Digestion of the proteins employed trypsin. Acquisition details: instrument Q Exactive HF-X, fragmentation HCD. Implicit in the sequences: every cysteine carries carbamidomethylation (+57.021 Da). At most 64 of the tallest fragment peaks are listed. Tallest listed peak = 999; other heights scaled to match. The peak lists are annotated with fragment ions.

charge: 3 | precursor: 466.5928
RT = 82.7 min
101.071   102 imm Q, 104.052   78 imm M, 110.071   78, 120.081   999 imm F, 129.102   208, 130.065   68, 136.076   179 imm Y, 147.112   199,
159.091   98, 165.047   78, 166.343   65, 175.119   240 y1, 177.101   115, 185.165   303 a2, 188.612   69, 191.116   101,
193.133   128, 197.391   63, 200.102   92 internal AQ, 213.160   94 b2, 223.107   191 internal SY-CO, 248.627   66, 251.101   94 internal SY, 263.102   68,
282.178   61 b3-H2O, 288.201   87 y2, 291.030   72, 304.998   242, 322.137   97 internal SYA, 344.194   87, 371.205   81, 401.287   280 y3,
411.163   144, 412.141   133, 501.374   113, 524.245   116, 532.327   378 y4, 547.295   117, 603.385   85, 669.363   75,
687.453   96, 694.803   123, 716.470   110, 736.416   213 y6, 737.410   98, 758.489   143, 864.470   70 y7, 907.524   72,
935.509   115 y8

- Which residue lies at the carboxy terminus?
  The residue is arginine (R).

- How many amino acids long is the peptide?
  The peptide is 12 residues long.

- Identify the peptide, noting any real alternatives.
  IVSYAQGFMLLR 99%

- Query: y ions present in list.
  y1, y2, y3, y4, y6, y7 and y8.

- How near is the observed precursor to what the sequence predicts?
  Error +2.1 ppm vs. calculated m/z 466.5918.

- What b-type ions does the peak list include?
  b2.